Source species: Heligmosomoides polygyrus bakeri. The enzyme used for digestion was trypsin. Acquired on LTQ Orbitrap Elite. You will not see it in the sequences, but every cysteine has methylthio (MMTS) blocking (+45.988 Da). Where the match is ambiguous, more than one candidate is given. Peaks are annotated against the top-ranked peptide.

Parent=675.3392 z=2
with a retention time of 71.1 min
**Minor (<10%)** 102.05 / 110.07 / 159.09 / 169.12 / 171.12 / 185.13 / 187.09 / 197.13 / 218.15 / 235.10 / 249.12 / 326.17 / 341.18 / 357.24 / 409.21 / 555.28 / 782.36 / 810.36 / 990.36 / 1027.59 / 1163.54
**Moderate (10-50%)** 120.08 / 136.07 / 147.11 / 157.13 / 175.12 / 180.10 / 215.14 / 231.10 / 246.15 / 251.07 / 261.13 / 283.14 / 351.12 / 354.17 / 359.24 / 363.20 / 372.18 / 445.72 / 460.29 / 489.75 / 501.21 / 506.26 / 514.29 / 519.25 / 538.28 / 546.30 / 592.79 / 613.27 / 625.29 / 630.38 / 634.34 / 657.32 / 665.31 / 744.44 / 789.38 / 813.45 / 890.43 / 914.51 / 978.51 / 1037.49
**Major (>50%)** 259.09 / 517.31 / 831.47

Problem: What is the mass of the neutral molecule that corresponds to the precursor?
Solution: 1348.664 Da [(m/z − 1.00728) × 2].

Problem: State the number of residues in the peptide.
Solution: Number of residues: 12.

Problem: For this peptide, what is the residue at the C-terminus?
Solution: Arginine, R.

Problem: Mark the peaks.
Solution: {"a1": 102.05, "y1": 175.12, "a2": 231.10, "y2": 246.15, "b2": 259.09, "b3-H2O": 354.17, "y3": 359.24, "b3": 372.18, "y4": 460.29, "y9++": 489.75, "b4-H2O": 501.21, "y5": 517.31, "y10++": 546.30, "y7": 744.44, "y8-H2O": 813.45, "y8": 831.47, "y9-CH4SO": 914.51, "y9": 978.51, "y10-CH4SO": 1027.59}

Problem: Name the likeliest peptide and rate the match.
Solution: EELM(+15.99)SNLGTIAR
How sure: very high

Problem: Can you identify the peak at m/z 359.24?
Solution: mz=359.24; ion=y3; description=the last 3 residues (IAR), charge 1+

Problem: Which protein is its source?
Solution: HATPase_c domain-containing protein (A0A183GNL5), residues 97 to 108 (shared; other genes: 1).

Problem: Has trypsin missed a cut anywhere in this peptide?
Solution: No missed cleavages.

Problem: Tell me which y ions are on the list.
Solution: y1, y2, y3, y4, y5, y7, y8, y9 and y10.